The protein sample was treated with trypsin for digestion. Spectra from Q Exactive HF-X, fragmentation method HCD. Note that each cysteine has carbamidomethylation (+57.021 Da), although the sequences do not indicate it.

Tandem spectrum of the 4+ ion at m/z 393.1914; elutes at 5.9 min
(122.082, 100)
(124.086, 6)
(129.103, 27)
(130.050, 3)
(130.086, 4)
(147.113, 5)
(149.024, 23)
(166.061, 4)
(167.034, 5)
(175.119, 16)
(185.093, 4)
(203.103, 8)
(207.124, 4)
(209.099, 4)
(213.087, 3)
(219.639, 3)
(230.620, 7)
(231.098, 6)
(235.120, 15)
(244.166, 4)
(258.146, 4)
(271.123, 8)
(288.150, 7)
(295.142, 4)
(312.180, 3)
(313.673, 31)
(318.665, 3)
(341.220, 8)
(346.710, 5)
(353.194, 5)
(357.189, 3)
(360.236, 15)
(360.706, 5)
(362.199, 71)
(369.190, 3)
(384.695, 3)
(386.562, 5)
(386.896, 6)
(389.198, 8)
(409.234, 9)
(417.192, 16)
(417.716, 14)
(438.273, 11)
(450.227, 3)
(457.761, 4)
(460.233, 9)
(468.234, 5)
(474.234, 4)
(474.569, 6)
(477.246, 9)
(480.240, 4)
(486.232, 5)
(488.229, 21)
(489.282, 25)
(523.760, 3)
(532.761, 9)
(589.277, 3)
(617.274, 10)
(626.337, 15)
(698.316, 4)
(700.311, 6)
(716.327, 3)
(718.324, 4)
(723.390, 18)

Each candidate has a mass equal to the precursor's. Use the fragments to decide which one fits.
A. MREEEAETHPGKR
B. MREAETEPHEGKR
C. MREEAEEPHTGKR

B, which is MREAETEPHEGKR. The counts of b and y ions that match are 7 for A, 16 for B and 9 for C.

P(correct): 99%
Ions assigned: y1 at 175.119, y3 at 360.236, y4 at 489.282, y5 at 626.337, y5 2+ at 313.673, y6 at 723.390, y6 2+ at 362.199, y8 2+ at 477.246, y12 3+ at 480.240, b2 at 288.150, b3 at 417.192, b3 2+ at 209.099, b4 at 488.229, b5 at 617.274, b6 at 718.324, b12 2+ at 698.316, y6-H2O 2+ at 353.194, y7-H2O 2+ at 417.716, y8-H2O 2+ at 468.234, y9-H2O 2+ at 532.761, b2-NH3 at 271.123, b6-H2O at 700.311, a3 at 389.198, a4 at 460.233, a5 at 589.277, internal ET-CO at 203.103, internal PH-CO at 207.124, internal ET-H2O at 213.087, internal ET at 231.098, internal PH at 235.120, internal REA at 357.189, internal REAE at 486.232